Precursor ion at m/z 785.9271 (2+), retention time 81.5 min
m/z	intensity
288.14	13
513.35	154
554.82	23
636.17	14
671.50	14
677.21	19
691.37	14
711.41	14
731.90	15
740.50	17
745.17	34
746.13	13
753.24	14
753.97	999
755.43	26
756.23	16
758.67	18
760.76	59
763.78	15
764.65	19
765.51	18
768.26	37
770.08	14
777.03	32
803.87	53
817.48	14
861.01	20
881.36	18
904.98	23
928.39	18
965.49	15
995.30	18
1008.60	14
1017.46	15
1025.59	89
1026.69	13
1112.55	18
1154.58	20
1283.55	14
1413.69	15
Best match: [+42.0106]-M[+15.9949]NLEPPK[+229.1629]GEIR
Posterior probability: 90%
Mods: acetylation on the N-terminus, oxidation on M1 and a TMT 6/10/11-plex tag on K7 | Elemental formula: C65[13C]4H116N17[15N]O21S | Explained intensity: 15% | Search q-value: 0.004 | Measured neutral mass: 1569.840 Da | Stretches of unproven order: M1-E4, P5-R11
Fragment matches: {"513.35": "y7++", "777.03": "precursor-H2O++", "1025.59": "y7", "1026.69": "y7 13C"}

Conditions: Sample from Mus musculus. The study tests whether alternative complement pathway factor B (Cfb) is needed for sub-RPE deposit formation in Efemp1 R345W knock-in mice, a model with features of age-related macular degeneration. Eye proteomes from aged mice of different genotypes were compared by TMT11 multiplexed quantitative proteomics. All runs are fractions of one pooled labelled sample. Protein digestion was performed with trypsin. MS/MS on Orbitrap Fusion Lumos, fragmentation by CID. Fragment tolerance: 0.5 m/z.